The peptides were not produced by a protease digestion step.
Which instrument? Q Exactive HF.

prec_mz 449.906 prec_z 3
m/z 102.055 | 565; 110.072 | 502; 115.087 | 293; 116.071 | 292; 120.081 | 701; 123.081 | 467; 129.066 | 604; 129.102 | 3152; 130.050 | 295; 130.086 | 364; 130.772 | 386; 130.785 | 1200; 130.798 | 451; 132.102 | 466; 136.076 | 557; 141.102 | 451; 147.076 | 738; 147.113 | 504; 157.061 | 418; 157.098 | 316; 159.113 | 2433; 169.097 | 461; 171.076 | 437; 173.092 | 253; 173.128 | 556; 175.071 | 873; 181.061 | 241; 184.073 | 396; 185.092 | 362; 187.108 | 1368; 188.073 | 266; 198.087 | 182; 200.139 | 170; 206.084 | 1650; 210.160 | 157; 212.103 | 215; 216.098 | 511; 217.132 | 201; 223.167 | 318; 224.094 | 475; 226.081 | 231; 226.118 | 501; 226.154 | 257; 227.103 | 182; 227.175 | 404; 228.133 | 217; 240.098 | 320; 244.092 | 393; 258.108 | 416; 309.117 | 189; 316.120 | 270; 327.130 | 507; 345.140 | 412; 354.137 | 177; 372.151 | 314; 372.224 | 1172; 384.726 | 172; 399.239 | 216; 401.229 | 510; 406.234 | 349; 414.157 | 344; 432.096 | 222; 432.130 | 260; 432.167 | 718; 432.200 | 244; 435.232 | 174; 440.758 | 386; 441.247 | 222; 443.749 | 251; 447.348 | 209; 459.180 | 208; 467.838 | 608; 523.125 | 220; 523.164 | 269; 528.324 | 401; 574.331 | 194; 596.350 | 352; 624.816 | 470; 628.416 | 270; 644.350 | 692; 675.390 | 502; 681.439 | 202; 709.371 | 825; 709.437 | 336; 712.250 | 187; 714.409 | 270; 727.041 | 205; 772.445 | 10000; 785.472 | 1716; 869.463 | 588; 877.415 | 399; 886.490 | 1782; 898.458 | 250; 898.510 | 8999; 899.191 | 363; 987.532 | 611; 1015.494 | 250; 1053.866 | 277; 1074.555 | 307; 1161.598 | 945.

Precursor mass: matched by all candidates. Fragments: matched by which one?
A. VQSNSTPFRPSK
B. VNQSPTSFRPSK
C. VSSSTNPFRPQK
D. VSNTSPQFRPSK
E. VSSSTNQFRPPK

C; VSSSTNPFRPQK. Series b and y, matched ions: 3 for A, 2 for B, 12 for C, 4 for D and 9 for E.

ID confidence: firm
Matched peaks: 772.445: y6; 129.102: y1-H2O; 159.113: a2; 886.490: y7; 187.108: b2; 372.224: y3; 1161.598: y10; 120.081: immonium F; 987.532: y8; 869.463: y7-NH3; 401.229: int PFR; 147.113: y1; 675.390: y5; 624.816: y11²⁺; 169.097: b2-H2O; 528.324: y4; 130.086: y1-NH3; 1074.555: y9; 443.749: y7²⁺; 435.232: y7-NH3²⁺